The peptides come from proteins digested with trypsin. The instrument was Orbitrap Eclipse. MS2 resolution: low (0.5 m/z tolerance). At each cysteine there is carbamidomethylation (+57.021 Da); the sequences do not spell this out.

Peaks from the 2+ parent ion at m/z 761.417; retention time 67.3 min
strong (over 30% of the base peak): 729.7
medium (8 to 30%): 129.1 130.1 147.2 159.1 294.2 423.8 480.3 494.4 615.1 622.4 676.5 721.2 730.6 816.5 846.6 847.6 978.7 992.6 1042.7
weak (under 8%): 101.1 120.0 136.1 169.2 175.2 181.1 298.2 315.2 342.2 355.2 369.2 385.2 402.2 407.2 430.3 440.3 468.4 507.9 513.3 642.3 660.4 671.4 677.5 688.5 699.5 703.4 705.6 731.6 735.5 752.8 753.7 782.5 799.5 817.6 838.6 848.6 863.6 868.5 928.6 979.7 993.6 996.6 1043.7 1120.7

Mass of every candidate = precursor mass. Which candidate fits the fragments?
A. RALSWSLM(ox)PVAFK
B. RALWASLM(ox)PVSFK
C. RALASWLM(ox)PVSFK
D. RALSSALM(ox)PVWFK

Option D: RALSSALM(ox)PVWFK. b and y ions matched in the spectrum: 6 for A, 6 for B, 6 for C and 11 for D.

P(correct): 98%
Ions assigned:
mz,ion
129.1,a1 or y1-H2O
130.1,y1-NH3
147.2,y1
159.1,immonium W
294.2,y2
423.8,b8(2+)
480.3,y3
615.1,b11(2+)
676.5,y5
677.5,y5 iso1
699.5,b7
846.6,b8
847.6,b8 iso1
1042.7,b10
1043.7,b10 iso1